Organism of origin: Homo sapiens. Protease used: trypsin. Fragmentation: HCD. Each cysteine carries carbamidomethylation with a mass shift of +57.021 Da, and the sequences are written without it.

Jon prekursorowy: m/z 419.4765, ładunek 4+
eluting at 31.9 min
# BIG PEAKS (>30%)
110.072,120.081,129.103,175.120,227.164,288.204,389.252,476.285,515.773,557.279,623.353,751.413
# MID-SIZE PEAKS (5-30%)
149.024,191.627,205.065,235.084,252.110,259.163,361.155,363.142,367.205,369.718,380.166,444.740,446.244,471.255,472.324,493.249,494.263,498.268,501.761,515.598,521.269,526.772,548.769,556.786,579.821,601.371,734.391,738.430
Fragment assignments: 110.072 (imm(H)), 120.081 (imm(F)), 175.120 (y1), 205.065 (int GM[+15.9949]), 252.110 (int NH), 288.204 (y2), 367.205 (y6-H2O++), 380.166 (int QNH), 389.252 (y3), 444.740 (y7++), 446.244 (b4), 476.285 (y4), 493.249 (y8-NH3++), 501.761 (y8++), 521.269 (y13+++), 526.772 (b9++), 556.786 (y9-H2O++), 557.279 (y9-NH3++), 623.353 (y5), 734.391 (y6-NH3), 751.413 (y6)
Assignment: LKGM[+15.9949]VQNHQFSTLR
How sure: very strong
Elemental formula: C72H119N23O21S | Monoisotopic mass: 1673.8672 Da | Precursor error: +5.8 ppm | Backbone bonds with an ion: 10 of 13 | Protein: A-kinase anchor protein 17A (AKAP17A, Q02040) | Position in protein: 55-68 | Residues the ladder does not order: K2-M4, V5-Q6